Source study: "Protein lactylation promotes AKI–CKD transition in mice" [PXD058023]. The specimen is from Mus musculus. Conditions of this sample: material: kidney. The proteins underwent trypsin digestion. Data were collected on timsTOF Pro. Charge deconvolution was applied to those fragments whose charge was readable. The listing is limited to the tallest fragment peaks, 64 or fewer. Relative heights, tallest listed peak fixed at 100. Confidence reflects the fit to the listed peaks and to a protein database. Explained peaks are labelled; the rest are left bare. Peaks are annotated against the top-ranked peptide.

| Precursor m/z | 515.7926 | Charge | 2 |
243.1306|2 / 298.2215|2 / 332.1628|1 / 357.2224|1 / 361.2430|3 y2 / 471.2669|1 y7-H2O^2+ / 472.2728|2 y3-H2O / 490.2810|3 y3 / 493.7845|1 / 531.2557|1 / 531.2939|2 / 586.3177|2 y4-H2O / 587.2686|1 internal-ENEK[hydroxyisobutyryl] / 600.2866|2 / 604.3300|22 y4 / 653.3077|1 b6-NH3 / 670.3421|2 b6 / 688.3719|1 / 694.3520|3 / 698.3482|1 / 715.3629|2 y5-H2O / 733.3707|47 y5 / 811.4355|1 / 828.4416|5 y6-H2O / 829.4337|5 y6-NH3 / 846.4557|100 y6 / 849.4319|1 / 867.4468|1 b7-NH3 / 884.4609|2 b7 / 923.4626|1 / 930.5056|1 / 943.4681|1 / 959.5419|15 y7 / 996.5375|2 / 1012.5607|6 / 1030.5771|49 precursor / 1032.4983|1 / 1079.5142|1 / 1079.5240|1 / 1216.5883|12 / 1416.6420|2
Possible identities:
1. ALLENEK[hydroxyisobutyryl]K, 90%
Mods: hydroxyisobutyrylation on K7
Formula: C45H79N11O16
Share of listed intensity explained: 84%
Backbone bonds with an ion: 7 of 7
Source protein: Moesin (Msn, P26041)
Neutral mass: 1029.571 Da